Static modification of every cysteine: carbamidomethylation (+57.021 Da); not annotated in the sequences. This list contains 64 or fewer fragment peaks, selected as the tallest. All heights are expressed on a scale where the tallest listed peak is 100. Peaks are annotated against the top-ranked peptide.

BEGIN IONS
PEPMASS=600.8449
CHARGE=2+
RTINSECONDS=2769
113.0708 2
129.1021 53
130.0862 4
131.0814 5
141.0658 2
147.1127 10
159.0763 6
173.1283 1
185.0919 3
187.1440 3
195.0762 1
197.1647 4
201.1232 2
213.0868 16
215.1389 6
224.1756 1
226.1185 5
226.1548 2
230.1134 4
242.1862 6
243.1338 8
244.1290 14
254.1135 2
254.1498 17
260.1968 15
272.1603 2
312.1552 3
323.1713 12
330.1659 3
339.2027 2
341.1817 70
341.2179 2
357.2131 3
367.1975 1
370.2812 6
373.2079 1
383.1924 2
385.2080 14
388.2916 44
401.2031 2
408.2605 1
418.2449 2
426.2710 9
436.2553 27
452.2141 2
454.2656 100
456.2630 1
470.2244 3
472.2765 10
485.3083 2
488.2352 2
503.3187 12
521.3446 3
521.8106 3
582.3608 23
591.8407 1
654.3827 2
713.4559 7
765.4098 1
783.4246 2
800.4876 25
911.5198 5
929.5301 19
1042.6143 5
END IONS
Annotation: 147.1127 y1 +K; 260.1968 y2 +L; 388.2916 y3 +K; 503.3187 y4 +D; 713.4559 y6 +IP; 800.4876 y7 +S; 929.5301 y8 +E; 1042.6143 y9 +L; 521.8106 y9(2+); 159.0763 b2 +GT; 272.1603 b3 +L; 401.2031 b4 +E; 488.2352 b5 +S; 129.1021 y1-H2O; 130.0862 y1-NH3; 242.1862 y2-H2O; 370.2812 y3-H2O; 485.3083 y4-H2O; 582.3608 y5-H2O; 911.5198 y8-H2O; 456.2630 y8-H2O(2+); 141.0658 b2-H2O; 254.1498 b3-H2O; 383.1924 b4-H2O; 470.2244 b5-H2O; 131.0814 a2; 373.2079 a4; 591.8407 parent-H2O(2+); 312.1552 internal-LES-H2O; 330.1659 internal-LES; 341.1817 internal-PDK; 357.2131 internal-DKL; 454.2656 internal-IPDK
Potential peptides:
#1 GTLESIPDKLK: 99%
Elemental formula: C53H93N13O18
Calculated mass: 1199.6762 Da
Intensity explained: 73%
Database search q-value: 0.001
Neutral mass: 1199.675 Da
Residues the ladder does not order: G1-T2, I6-P7

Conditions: The sample under study is from Mus musculus. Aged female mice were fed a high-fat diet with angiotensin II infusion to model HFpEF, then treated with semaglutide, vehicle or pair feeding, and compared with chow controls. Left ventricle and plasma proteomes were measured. Experimental condition: material: blood plasma. Cleaved with trypsin. Fragmentation was carried out by HCD.